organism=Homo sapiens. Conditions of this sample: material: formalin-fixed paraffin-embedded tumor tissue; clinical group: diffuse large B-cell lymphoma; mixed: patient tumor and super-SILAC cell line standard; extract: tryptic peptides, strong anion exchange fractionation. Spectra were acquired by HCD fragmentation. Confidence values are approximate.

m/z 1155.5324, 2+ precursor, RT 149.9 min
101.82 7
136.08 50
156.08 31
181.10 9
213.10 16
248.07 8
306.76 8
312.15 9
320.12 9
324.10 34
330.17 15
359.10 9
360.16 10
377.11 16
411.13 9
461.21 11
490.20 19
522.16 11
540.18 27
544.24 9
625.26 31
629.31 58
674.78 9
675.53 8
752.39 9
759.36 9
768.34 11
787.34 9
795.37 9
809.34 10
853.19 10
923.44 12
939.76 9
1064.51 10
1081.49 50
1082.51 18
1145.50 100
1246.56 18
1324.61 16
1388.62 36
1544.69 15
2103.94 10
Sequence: YC(+57.02)SEILGVAATPGTNM(+15.99)PATFGH
Estimated confidence: secure
Next best: n/a
Modifications: carbamidomethylation on C2 and oxidation on M16; Monoisotopic mass: 2309.0457 Da; Share of listed intensity explained: 65%; Backbone bonds with an ion: 12 of 21; Source protein: Neurolysin, mitochondrial (NLN, Q9BYT8); Location: 603-624; Observed mass: 2309.050 Da; Order not shown by the fragments: Y1-C2, G7-V8, P12-M16, P17-A18
Peak labels: {"y(11)": 1145.50, "y(6)": 629.31, "Imm-Y": 136.08, "y(14)": 1388.62, "b(2)": 324.10, "y(1)": 156.08, "b(4)": 540.18, "internal-C(+57.02)SEI": 490.20, "y(12)": 1246.56, "internal-C(+57.02)SE": 377.11, "y(2)": 213.10, "internal-SEI": 330.17, "y(16)": 1544.69, "b(4)-H2O": 522.16, "y(4)": 461.21, "y(3)": 360.16, "b(10)": 1064.51, "b(3)": 411.13, "internal-SEI-H2O": 312.15, "internal-C(+57.02)SE-H2O": 359.10, "internal-C(+57.02)S": 248.07}